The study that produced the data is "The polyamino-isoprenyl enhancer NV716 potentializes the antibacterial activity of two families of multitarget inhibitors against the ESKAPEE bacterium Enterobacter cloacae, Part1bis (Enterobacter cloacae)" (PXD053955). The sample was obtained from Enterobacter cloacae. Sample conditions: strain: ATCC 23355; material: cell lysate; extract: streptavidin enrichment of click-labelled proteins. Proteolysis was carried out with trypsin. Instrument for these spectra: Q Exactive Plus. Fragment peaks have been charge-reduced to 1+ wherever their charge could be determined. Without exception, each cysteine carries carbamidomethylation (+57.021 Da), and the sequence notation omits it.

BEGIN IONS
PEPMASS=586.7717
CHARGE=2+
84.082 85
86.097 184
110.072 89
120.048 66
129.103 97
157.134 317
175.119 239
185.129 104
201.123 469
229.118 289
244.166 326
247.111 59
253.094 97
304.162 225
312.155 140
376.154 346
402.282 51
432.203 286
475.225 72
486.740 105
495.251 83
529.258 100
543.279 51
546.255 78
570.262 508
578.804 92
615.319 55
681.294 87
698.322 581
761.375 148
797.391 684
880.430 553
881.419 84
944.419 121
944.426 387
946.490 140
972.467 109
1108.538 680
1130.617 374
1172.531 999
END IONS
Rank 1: DLM[+15.9949]VQHEER [99%]
Elemental formula: C47H77N15O18S
Monoisotopic mass: 1171.5292 Da
Matched intensity: 63%
Neutral mass: 1171.529 Da
Annotated peaks:
86.10  immonium L/I
110.07  immonium H
175.12  y1
201.12  a2
229.12  b2
247.11  internal M[+15.9949]V
304.16  y2
312.16  b3-CH4SO
376.15  b3
475.23  b4
529.26  y8^2
570.26  y4
681.29  y5-NH3
698.32  y5
797.39  y6
880.43  y7-CH4SO
944.43  y7
1172.53  precursor